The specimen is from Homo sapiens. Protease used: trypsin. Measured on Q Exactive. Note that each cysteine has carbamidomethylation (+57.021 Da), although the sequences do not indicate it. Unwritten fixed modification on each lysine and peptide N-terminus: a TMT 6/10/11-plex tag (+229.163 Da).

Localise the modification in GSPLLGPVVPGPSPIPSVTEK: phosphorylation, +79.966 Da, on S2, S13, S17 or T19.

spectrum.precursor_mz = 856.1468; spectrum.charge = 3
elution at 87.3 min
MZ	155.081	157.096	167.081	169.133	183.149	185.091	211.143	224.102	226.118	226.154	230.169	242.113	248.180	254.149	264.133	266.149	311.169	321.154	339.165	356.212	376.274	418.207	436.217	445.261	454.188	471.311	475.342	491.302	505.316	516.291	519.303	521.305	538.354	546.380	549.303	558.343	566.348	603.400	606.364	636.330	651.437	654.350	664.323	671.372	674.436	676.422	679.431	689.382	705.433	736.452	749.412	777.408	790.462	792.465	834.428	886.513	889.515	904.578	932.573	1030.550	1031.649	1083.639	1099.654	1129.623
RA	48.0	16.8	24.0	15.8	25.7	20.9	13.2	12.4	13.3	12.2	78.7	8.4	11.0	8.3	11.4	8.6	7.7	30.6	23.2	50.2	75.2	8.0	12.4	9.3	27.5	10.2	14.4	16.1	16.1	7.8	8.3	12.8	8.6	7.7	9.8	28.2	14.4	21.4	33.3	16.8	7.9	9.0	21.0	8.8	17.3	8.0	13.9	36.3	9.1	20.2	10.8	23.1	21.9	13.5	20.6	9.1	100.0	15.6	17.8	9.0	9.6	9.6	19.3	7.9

A fit to b2 at 454.188, b4 at 664.323 and b5 at 777.408 is obtained with S2 and not with S13. b2 at 454.188, b5 at 777.408 and y6 at 889.515 can be matched with the modification on S2, but not with it on S17. b2 at 454.188, y3 at 606.364 and y6 at 889.515: consistent with S2, not with T19. S2 carries the modification: GS(ph)PLLGPVVPGPSPIPSVTEK.

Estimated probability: 99%
Peak annotations: 376.274 -> y1 +K, 505.316 -> y2 +E, 606.364 -> y3 +T, 705.433 -> y4 +V, 792.465 -> y5 +S, 889.515 -> y6 +P, 445.261 -> y6++, 1099.654 -> y8 +PI, 454.188 -> b2 +GS(ph), 664.323 -> b4 +PL, 777.408 -> b5 +L, 834.428 -> b6 +G, 1030.550 -> b8 +PV, 1129.623 -> b9 +V, 886.513 -> y16-H2O++, 356.212 -> b2-H3PO4, 566.348 -> b4-H3PO4, 679.431 -> b5-H3PO4, 736.452 -> b6-H3PO4, 932.573 -> b8-H3PO4, 1031.649 -> b9-H3PO4, 636.330 -> a4, 749.412 -> a5, 155.081 -> int GP, 157.096 -> int PS-CO, 167.081 -> int PS-H2O, 183.149 -> int PL-CO, 185.091 -> int PS, 211.143 -> int PL, 224.102 -> int GPS-H2O, 242.113 -> int GPS, 254.149 -> int GPV, 339.165 -> int PGPS, 436.217 -> int PGPSP, 549.303 -> int PGPSPI, 230.169 -> intact tag